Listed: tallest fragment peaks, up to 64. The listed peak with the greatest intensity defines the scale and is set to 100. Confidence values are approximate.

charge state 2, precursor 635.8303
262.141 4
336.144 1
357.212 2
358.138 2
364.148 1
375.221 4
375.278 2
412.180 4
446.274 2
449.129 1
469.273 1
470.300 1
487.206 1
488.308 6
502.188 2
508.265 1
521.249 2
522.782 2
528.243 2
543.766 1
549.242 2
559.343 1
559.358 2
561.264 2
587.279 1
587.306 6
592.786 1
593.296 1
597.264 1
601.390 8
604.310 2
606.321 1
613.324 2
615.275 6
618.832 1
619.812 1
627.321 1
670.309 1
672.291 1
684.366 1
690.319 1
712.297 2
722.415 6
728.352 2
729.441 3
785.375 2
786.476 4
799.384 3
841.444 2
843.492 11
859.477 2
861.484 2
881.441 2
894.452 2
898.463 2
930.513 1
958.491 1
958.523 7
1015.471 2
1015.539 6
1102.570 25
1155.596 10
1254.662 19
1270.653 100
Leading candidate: PENAHYITIGR (90%)
Modified residues: none
Molecular formula: C56H87N17O17
Monoisotopic mass: 1269.6466 Da
Precursor error: -0.4 ppm
Explained intensity: 46%
From protein: ATP synthase gamma chain (atpG, B2UNX5)
Residues: 103-113
Taxon: Akkermansia muciniphila
Observed mass: 1269.646 Da
Termini: one end was not made by the enzyme
Residues whose order the peaks leave open: T8-R11
Peak identities: b4 412.180; y4 446.274; a5 521.249; y9²⁺ 522.782; b5 549.242; y5 559.358; y10²⁺ 587.306; precursor-NH3²⁺ 627.321; b6 712.297; y6 722.415; y7 859.477; y8 930.513; y10-H2O 1155.596; precursor 1270.653

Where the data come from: Material from Akkermansia muciniphila ATCC BAA-835 was analysed. Experimental condition: strain: ATCC BAA-835; treatment: monoculture; medium: BHI base medium; material: cell pellet; time: 24 h. The peptides result from digestion with trypsin. Source instrument: timsTOF Pro.